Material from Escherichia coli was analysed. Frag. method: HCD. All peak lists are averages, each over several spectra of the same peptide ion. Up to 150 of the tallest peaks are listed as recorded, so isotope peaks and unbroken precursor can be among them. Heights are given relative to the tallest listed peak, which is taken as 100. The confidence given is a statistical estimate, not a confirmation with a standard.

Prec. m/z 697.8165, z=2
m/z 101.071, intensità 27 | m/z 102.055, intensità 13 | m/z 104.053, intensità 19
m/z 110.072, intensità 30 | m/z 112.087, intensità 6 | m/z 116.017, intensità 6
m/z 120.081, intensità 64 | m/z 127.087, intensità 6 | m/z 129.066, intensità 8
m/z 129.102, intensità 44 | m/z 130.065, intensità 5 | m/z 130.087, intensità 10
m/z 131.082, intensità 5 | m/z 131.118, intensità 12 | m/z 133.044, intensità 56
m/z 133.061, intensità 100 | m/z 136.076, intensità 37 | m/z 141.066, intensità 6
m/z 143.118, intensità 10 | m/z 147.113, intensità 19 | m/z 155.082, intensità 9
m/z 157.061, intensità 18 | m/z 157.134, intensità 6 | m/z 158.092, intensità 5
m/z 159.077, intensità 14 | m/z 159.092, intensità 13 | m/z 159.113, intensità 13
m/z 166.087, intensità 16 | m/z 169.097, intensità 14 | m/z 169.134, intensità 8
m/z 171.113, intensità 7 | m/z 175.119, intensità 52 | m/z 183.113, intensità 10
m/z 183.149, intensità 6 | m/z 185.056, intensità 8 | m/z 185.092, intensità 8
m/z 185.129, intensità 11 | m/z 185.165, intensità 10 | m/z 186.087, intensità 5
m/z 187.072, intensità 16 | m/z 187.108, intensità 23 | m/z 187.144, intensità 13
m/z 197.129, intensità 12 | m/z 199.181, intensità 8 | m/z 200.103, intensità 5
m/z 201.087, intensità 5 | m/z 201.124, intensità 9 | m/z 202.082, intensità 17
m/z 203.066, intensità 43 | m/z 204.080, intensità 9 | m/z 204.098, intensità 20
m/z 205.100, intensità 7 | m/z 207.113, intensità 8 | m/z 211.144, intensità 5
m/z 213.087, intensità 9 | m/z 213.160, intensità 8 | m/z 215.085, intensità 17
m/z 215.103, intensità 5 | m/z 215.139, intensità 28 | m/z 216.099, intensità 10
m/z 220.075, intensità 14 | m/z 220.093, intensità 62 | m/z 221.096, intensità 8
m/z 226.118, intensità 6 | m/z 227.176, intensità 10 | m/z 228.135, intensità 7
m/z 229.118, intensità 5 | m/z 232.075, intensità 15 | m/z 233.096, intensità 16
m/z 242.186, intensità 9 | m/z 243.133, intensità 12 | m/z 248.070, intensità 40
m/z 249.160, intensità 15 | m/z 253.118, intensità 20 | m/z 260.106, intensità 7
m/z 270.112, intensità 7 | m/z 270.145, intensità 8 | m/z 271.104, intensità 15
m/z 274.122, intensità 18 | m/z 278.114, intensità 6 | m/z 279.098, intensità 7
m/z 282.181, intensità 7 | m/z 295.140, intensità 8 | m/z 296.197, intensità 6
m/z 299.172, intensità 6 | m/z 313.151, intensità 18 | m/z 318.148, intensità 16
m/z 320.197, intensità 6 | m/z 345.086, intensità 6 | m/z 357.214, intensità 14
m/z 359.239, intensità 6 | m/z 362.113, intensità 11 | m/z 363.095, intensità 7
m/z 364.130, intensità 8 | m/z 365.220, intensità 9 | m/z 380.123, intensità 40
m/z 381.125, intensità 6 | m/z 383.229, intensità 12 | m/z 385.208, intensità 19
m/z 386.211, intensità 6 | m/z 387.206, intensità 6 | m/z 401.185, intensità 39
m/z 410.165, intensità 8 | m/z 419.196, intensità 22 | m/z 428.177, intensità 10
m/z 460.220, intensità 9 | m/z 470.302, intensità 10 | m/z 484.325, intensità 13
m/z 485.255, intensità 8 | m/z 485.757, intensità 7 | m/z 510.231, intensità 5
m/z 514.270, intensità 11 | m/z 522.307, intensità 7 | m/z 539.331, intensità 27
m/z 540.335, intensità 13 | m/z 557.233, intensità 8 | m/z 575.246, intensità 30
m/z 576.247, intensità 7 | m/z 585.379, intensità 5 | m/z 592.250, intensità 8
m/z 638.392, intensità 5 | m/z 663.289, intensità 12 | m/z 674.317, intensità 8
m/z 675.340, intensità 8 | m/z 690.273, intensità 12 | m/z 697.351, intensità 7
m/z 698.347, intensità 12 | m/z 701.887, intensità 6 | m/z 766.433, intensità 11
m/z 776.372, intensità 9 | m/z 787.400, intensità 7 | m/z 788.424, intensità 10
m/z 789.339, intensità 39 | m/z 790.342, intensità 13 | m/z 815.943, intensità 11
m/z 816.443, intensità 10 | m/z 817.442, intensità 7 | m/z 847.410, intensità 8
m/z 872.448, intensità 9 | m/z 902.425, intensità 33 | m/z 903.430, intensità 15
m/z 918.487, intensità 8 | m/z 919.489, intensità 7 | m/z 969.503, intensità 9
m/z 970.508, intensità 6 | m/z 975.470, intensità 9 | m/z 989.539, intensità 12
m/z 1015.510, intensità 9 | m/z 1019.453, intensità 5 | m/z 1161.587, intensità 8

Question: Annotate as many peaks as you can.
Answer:
m/z 133.061: y1
m/z 220.093: y2
m/z 380.123: y3
m/z 213.087: b2
m/z 428.177: b4
m/z 575.246: b5
m/z 690.273: b6
m/z 789.339: b7
m/z 902.425: b8
m/z 1015.510: b9
m/z 202.082: y2-H2O
m/z 203.066: y2-NH3
m/z 362.113: y3-H2O
m/z 363.095: y3-NH3
m/z 410.165: b4-H2O
m/z 557.233: b5-H2O
m/z 185.092: a2
m/z 295.140: int. PSQ-H2O
m/z 313.151: int. PSQ
m/z 387.206: int. LLC(cam)
m/z 460.220: int. PSQF
m/z 674.317: int. PSQFDV
m/z 101.071: immonium Q
m/z 120.081: immonium F
m/z 133.044: immonium C(cam)
m/z 221.096: y2 13C
m/z 381.125: y3 13C
m/z 576.247: b5 13C
m/z 790.342: b7 13C
m/z 903.430: b8 13C

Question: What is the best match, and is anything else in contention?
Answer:
1. DPSQFDVLLC(cam)SN - 0.99

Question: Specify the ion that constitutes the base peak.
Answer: mz=133.061; ion=y1; description=the last residue (N), charge 1+

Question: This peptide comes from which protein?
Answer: 3-isopropylmalate dehydrogenase (leuB, P30125), residues 236 to 247.